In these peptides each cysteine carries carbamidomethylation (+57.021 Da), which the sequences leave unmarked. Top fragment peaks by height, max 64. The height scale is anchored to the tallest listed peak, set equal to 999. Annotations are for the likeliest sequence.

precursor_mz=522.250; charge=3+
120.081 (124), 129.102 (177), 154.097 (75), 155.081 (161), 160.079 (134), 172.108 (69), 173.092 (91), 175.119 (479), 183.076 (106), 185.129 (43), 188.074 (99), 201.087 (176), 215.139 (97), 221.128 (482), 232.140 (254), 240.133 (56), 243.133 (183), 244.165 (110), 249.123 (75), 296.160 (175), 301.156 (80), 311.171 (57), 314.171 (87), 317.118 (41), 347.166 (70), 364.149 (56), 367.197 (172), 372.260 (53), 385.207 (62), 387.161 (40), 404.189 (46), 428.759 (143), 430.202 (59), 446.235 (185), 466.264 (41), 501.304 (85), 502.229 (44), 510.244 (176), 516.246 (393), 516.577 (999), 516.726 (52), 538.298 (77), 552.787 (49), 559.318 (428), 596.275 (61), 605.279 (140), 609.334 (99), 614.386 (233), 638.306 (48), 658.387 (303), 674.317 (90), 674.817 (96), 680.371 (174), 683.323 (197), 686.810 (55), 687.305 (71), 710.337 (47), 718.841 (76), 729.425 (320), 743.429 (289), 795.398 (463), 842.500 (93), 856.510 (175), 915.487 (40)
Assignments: no assignments
Peptide call: not identified

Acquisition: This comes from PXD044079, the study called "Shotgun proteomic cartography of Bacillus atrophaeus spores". Sample species: Bacillus atrophaeus ATCC 9372. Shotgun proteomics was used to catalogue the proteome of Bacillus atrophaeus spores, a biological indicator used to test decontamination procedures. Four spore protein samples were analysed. Sample conditions: strain: ATCC 9372; material: spores; extract: SDS-PAGE single band, trypsin digest. Proteins were digested with trypsin. Data acquired on Q Exactive HF.